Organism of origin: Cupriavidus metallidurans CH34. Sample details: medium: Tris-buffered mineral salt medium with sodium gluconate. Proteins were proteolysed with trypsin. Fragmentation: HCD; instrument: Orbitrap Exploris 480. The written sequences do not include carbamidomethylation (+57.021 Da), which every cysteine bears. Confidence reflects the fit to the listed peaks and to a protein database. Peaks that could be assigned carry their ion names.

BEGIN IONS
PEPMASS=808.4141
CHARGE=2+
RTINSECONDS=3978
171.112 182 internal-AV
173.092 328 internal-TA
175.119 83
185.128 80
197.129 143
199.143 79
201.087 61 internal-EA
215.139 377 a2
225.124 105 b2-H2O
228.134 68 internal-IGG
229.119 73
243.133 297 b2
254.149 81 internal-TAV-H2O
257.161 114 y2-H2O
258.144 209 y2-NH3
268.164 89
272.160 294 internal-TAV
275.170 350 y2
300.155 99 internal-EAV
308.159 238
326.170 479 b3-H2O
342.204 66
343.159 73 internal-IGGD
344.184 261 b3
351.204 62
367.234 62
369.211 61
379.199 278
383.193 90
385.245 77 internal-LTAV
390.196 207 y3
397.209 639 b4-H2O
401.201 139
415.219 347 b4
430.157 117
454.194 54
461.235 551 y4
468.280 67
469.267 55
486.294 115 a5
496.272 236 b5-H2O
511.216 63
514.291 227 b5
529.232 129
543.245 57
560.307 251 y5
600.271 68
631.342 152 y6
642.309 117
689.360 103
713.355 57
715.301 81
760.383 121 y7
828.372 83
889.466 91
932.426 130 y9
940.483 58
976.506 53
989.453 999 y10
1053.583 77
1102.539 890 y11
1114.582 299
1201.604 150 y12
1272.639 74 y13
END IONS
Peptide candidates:
- ELTAVIGGDEAVADQK (confidence 0.99)
Molecular formula: C68H114N18O27
Calculated monoisotopic mass: 1614.8101 Da
Precursor mass error: +2.2 ppm
Species: Cupriavidus metallidurans
Precursor neutral mass: 1614.814 Da
Order not shown by the fragments: E1-L2, G8-D9, Q15-K16